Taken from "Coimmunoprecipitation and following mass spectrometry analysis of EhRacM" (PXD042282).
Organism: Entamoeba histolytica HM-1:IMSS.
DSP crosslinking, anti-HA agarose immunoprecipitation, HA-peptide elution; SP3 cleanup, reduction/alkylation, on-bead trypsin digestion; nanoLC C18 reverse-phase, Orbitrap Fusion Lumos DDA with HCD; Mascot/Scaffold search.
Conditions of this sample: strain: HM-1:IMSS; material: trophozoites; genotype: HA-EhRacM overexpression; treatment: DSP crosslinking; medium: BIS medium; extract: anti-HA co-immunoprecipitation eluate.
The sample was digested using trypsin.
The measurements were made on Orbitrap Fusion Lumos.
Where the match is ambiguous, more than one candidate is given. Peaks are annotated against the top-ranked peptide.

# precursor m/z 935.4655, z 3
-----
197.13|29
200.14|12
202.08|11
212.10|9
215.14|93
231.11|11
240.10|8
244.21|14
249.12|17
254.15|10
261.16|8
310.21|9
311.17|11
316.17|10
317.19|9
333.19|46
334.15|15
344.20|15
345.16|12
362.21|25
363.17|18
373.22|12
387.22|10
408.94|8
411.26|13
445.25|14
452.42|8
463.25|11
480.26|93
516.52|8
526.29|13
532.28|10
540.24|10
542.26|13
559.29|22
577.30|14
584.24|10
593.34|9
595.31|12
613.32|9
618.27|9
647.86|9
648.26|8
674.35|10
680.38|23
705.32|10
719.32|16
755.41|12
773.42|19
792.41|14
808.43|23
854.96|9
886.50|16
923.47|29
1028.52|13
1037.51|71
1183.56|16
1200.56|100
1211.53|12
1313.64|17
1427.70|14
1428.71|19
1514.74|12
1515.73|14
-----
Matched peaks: 333.19: y2 +WK; 480.26: y3 +F; 593.34: y4 +I; 680.38: y5 +S; 808.43: y6 +Q; 923.47: y7 +D; 1037.51: y8 +N; 1200.56: y9 +Y; 1313.64: y10 +L; 1427.70: y11 +N; 1514.74: y12 +S; 215.14: b2 +TL; 362.21: b3 +F; 463.25: b4 +T; 577.30: b5 +N; 674.35: b6 +P; 773.42: b7 +V; 886.50: b8 +L; 316.17: y2-NH3; 1183.56: y9-NH3; 197.13: b2-H2O; 344.20: b3-H2O; 445.25: b4-H2O; 559.29: b5-H2O; 755.41: b7-H2O; 202.08: SN internal; 212.10: NP internal; 231.11: FT-H2O internal; 249.12: FT internal; 261.16: LF internal; 310.21: PVL internal; 311.17: NPV internal; 334.15: FW internal; 345.16: FTN-H2O internal; 363.17: FTN internal; 411.26: PVLT internal; 526.29: PVLTD internal; 613.32: PVLTDS internal; 1428.71: y11+i
Best candidate: TLFTNPVLTDSTSNLYNDQSIFWK - near certain
Elemental formula: C128H190N30O41
Precursor mass error: +1.5 ppm
Intensity explained: 77%
Backbone bonds with an ion: 18 of 23
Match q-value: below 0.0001
Organism: Entamoeba histolytica
Measured neutral mass: 2803.375 Da
Stretches of unproven order: T1-L2, T9-T12, W23-K24